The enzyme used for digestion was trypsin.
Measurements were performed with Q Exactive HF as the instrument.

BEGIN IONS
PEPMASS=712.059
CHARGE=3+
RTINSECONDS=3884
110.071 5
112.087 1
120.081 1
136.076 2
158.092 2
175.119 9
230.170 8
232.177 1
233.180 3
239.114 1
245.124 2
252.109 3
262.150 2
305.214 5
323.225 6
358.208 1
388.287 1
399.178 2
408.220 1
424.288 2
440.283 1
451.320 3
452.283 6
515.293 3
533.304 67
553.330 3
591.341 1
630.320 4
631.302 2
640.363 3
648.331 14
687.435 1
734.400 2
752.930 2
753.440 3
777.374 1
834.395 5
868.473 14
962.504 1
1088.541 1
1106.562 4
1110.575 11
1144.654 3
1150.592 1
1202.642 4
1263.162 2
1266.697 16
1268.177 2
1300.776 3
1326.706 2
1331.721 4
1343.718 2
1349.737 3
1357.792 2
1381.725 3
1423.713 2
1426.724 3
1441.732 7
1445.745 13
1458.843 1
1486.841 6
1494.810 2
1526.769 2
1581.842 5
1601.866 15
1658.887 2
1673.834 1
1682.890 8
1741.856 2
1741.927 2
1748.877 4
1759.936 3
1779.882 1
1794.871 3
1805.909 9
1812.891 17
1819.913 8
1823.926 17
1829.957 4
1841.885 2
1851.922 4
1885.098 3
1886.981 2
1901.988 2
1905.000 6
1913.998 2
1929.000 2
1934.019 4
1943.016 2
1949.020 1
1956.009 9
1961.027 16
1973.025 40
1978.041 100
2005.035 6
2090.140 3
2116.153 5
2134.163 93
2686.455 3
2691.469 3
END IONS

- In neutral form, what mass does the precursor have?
  Take the m/z, subtract 1.00728, multiply what remains by 3, and you get 2133.155 Da.

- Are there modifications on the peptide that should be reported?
  Yes, report a TMTpro tag on the N-terminus, a TMTpro tag on K6 and deamidation on N9.

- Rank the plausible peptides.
  (tmtpro)-FTSLDK(tmtpro)GEN(deam)GTLSR (99%)

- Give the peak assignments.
  y1+ 175.12, y2+ 262.15, y5+ 533.30, y6+ 648.33, y7+ 777.37, y8+ 834.40, y9+ 1266.70, y10+ 1381.73, y11+ 1494.81, y12+ 1581.84, y13+ 1682.89, b1+ 452.28, b2+ 553.33, b3+ 640.36, b4+ 753.44, b5+ 868.47, b6+ 1300.78, b7+ 1357.79, b8+ 1486.84, b9+ 1601.87, b10+ 1658.89, b11+ 1759.94, y1-NH3+ 158.09, y2-NH3+ 245.12, y3-NH3+ 358.21, y5-H2O+ 515.29, y6-H2O+ 630.32, y6-NH3+ 631.30, b11-H2O+ 1741.93, b13-NH3+ 1943.02, a1+ 424.29, a8+ 1458.84, parent+ 2134.16, internal DK(tmtpro)GE 734.40, Imm-R-NH3 112.09, Imm-F 120.08, cleaved tag 305.21

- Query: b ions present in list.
  b1, b2, b3, b4, b5, b6, b7, b8, b9, b10 and b11.

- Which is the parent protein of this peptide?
  Calcineurin B homologous protein 1 (Chp1, P61023), residues 35 to 48 (shared; other genes: 3).

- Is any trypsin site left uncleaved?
  Number missed: 1, directly after K6.